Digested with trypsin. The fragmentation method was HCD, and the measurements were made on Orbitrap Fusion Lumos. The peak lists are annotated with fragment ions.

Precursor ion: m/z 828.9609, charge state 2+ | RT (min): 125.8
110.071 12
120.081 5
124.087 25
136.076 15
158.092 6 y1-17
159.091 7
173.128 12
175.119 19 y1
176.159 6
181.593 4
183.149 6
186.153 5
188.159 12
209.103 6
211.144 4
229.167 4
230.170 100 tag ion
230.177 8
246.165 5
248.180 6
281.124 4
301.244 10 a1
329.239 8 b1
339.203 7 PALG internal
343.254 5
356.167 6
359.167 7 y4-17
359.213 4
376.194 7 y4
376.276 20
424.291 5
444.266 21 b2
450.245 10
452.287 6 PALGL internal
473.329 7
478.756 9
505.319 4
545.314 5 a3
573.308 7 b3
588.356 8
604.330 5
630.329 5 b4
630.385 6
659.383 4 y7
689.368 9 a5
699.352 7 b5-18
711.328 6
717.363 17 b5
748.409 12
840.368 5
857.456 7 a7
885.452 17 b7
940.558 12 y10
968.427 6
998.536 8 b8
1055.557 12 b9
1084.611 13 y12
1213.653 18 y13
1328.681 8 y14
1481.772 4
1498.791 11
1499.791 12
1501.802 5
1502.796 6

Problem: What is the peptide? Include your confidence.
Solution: [+229.1629]-VDEGSPALGLLGGSR
Estimated probability: 99%

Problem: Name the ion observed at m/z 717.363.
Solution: The peak at m/z 717.363 is b5: the first 5 residues (VDEGS), charge 1+.

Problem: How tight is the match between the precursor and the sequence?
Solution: Error in ppm: +1.6 (calculated m/z 828.9595).

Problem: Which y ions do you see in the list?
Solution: y1, y4, y7, y10, y12, y13 and y14.